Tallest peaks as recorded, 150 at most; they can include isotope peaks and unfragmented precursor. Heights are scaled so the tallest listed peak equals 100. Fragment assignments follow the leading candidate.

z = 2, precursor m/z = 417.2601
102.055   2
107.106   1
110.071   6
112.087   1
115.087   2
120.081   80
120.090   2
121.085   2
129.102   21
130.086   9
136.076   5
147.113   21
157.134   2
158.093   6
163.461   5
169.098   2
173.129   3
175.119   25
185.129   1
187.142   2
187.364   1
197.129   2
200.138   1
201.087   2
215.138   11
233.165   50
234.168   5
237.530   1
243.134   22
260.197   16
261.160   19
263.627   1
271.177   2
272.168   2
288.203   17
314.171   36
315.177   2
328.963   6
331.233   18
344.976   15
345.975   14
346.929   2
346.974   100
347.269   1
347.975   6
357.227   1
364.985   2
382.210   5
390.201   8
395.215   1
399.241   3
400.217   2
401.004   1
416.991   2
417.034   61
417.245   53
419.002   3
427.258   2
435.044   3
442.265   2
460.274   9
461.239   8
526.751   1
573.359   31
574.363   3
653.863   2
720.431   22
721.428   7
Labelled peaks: [(147.11, "y1 +K"), (260.20, "y2 +L"), (331.23, "y3 +A"), (460.27, "y4 +E"), (573.36, "y5 +L"), (720.43, "y6 +F"), (261.16, "b2 +LF"), (129.10, "y1-H2O"), (130.09, "y1-NH3"), (442.27, "y4-H2O"), (233.17, "a2"), (157.13, "internal-AL-CO"), (185.13, "internal-AL"), (201.09, "internal-EA"), (215.14, "internal-LE-CO"), (243.13, "internal-LE"), (314.17, "internal-LEA"), (390.20, "internal-FLE"), (461.24, "internal-FLEA"), (102.06, "immonium E"), (120.08, "immonium F"), (121.09, "immonium F 13C"), (234.17, "a2 13C"), (315.18, "internal-LEA 13C"), (574.36, "y5 13C"), (721.43, "y6 13C")]
Candidate: LFLEALK (confidence 50%); else LFIEALK (confidence 50%)
Leucine and isoleucine cannot be told apart here.
Precursor neutral mass: 832.506 Da

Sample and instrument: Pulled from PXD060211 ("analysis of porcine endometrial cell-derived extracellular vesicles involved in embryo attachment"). In terms of species, the sample is from Sus scrofa domesticus. Recorded for this sample: strain: primary endometrial cells; material: extracellular vesicles from cell culture medium; medium: DMEM without fetal bovine serum. Enzymatic digestion was performed using trypsin. MS/MS acquired on Q Exactive.